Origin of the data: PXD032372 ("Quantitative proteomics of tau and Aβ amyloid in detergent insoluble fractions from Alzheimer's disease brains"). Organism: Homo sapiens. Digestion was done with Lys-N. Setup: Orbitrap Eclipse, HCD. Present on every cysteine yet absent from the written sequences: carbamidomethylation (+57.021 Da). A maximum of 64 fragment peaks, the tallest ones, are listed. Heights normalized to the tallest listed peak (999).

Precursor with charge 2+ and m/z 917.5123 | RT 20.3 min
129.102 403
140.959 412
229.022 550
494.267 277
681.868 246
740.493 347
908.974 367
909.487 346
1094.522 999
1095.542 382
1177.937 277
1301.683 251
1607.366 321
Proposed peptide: KIKELKPEQETTPRH - about even
Measured neutral mass: 1833.010 Da
Peak assignments:
1094.52: y(9)
740.49: b(6)